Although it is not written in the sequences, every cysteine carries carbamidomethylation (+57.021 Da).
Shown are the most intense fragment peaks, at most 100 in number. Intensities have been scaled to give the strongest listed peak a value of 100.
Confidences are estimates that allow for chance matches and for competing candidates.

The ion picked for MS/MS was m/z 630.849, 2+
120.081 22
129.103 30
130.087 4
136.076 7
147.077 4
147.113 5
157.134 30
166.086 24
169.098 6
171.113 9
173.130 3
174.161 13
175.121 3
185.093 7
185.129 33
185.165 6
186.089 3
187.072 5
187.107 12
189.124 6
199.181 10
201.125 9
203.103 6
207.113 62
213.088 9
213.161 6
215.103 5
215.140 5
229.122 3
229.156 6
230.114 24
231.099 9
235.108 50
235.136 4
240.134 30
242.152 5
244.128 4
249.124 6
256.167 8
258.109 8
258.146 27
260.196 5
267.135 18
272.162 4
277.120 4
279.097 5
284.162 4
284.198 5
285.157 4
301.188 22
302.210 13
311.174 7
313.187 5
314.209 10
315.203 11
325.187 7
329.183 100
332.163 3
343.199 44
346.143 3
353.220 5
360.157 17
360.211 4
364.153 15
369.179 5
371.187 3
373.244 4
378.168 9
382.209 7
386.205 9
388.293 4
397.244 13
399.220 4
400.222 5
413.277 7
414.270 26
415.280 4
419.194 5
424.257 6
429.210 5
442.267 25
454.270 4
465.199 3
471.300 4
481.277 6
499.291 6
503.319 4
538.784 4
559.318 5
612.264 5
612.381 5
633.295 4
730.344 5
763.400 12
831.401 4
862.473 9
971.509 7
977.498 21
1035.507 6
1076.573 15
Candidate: ALVDVMEDKLK (prob. 90%)
Modified residues: none | Elemental formula: C55H97N13O18S | Bond coverage: 8 of 10 | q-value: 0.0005 | Source protein: L-lactate dehydrogenase A chain (ldha, Q9PVK5) | Protein positions: 50-60 | Species: Danio rerio | Precursor neutral mass: 1259.683 Da | Order taken from the database: A1-L2, M6-E7
Peak annotations:
  129.103 y(1)-H2O
  130.087 y(1)-NH3
  147.113 y(1)
  157.134 a(2)
  185.129 b(2)
  260.196 y(2)
  284.198 b(3)
  382.209 y(6)++
  388.293 y(3)
  399.220 b(4)
  503.319 y(4)
  538.784 y(9)++
  763.400 y(6)
  862.473 y(7)
  977.498 y(8)
  1076.573 y(9)

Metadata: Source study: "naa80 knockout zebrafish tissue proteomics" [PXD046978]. Sample: Danio rerio. Digestion of the proteins employed trypsin. Tandem mass spectra were obtained on Orbitrap Exploris 480 by means of HCD fragmentation.